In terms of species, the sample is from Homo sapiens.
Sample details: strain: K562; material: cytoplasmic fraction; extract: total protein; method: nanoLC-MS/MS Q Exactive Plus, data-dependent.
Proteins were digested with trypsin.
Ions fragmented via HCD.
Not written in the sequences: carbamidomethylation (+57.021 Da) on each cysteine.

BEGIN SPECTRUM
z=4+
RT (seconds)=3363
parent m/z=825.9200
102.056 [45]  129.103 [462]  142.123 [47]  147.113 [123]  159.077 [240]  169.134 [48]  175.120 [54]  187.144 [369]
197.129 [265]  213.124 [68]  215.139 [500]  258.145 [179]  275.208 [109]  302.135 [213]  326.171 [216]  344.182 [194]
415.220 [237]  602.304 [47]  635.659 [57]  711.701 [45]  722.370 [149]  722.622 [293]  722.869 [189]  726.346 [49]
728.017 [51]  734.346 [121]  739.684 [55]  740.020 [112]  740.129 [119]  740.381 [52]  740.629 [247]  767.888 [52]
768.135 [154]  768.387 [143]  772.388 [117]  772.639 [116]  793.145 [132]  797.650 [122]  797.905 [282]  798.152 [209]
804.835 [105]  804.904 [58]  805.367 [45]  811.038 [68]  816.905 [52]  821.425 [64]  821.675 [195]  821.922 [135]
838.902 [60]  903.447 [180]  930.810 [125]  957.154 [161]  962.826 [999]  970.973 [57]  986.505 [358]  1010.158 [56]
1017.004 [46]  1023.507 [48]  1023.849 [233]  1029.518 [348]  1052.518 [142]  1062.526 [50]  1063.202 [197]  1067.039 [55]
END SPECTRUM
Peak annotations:
m/z 102.056: E immonium
m/z 129.103: y1-18
m/z 147.113: y1
m/z 159.077: int. AS
m/z 187.144: a2
m/z 197.129: b2-18
m/z 215.139: b2
m/z 258.145: int. EK
m/z 275.208: y2
m/z 302.135: int. TEA
m/z 326.171: b3-18
m/z 344.182: b3
m/z 415.220: b4
m/z 602.304: y16(3+)
m/z 740.129: y27(4+)
m/z 740.381: b14-17(2+)
m/z 772.388: y28(4+)
m/z 772.639: y28(4+) 13C
m/z 797.650: y29(4+)
m/z 797.905: y29(4+) 13C
m/z 798.152: y29(4+) 13C2
m/z 821.425: parent-18(4+)
m/z 821.675: parent-17(4+)
m/z 821.922: parent-17(4+) 13C
m/z 838.902: y15(2+)
m/z 962.826: y26(3+)
m/z 986.505: y27(3+)
m/z 1017.004: y18(2+)
m/z 1029.518: y28(3+)
m/z 1063.202: y29(3+)
Possible sequences:
* ITEAPASEKEIVEVKEENIEDATEKGGEKK, probability 0.90
Modifications: none
Elemental formula: C140H234N36O55
Intensity explained: 65%
Bond coverage: 9 of 29
Taxon: Homo sapiens
Precursor neutral mass: 3299.651 Da